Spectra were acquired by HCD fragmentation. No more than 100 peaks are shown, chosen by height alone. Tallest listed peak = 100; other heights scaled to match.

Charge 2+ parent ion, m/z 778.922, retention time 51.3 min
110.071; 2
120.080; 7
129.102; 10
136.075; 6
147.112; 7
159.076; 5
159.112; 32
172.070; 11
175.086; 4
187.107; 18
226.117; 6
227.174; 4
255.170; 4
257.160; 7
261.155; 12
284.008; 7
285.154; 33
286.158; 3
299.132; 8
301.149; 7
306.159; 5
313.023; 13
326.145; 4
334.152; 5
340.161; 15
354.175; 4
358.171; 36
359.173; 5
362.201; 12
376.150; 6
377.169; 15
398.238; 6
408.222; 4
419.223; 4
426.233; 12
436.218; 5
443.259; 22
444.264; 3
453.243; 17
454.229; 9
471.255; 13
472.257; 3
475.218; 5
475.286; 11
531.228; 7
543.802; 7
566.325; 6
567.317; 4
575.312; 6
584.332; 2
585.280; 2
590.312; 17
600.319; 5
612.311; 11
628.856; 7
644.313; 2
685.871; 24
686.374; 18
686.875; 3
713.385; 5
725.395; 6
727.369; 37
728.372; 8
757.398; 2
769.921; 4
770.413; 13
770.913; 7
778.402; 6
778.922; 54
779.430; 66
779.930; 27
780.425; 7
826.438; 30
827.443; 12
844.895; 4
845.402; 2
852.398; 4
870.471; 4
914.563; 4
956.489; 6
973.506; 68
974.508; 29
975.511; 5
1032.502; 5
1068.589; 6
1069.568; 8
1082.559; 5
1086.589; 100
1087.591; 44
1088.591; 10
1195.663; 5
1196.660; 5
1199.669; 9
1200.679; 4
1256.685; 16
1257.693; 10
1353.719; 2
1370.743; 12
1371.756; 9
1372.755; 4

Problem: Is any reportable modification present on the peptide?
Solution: No, there is none to report.

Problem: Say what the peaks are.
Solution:
mz,ion
110.071,H immonium
120.080,F immonium
129.102,y_1-H2O
147.112,y_1
159.112,a_2
172.070,int(NG)
187.107,b_2
227.174,int(II)
261.155,y_2
285.154,int(NGI)
286.158,int(NGI) 13C
301.149,b_3
340.161,b_4-H2O
358.171,b_4
359.173,b_4 13C
362.201,y_3
398.238,int(NGII)
443.259,a_5
444.264,a_5 13C
453.243,b_5-H2O
454.229,b_5-NH3
471.255,b_5
472.257,b_5 13C
475.286,y_4
543.802,y_9++
566.325,b_6-H2O
567.317,b_6-NH3
584.332,b_6
590.312,y_5
628.856,y_11++
685.871,y_12++
686.374,y_12++ 13C
686.875,y_12++ 13C2
727.369,y_6
728.372,y_6 13C
769.921,parent-H2O++
770.413,parent-NH3++
770.913,parent-NH3++ 13C
778.922,parent++
779.430,parent++ 13C
779.930,parent++ 13C2
780.425,parent++ 13C3
826.438,y_7
827.443,y_7 13C
956.489,y_8-NH3
973.506,y_8
974.508,y_8 13C
975.511,y_8 13C2
1068.589,y_9-H2O
1069.568,y_9-NH3
1082.559,b_10
1086.589,y_9
1087.591,y_9 13C
1088.591,y_9 13C2
1199.669,y_10
1200.679,y_10 13C
1256.685,y_11
1257.693,y_11 13C
1353.719,y_12-NH3
1370.743,y_12
1371.756,y_12 13C
1372.755,y_12 13C2

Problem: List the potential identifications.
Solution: SVNGIIFVHDLTNK, 99%

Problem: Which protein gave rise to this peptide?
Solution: Rab-like protein 3 (RABL3, Q5HYI8), residues 87 to 100.

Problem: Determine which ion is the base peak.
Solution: The peak at m/z 1086.589 is assigned to y_9, which represents the last 9 residues (IFVHDLTNK), charge 1+.

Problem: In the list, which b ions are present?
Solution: b2, b3, b4, b5, b6 and b10.